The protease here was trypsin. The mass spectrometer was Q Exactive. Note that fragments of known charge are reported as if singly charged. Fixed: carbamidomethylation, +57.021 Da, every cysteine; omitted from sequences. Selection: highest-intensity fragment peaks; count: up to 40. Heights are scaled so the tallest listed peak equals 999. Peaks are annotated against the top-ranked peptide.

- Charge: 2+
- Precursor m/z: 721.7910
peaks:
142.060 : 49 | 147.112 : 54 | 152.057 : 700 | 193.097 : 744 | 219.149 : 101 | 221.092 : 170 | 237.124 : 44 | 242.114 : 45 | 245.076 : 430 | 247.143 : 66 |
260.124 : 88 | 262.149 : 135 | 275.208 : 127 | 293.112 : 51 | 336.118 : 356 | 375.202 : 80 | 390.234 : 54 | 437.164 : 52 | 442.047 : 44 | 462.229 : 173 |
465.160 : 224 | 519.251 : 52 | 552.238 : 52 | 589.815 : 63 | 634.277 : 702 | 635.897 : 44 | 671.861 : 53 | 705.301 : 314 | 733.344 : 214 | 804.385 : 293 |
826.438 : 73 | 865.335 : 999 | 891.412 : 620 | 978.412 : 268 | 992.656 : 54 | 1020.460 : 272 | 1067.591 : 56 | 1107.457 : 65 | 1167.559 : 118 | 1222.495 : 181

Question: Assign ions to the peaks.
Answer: 147.112: y1 | 705.301: y6 | 865.335: y7 | 978.412: y8 | 1107.457: y9 | 1222.495: y10 | 221.092: b2 | 336.118: b3 | 465.160: b4 | 193.097: a2 | 437.164: a4 | 245.076: internal-DE

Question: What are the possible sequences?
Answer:
1) GYDEICADQDEK (confidence 99%)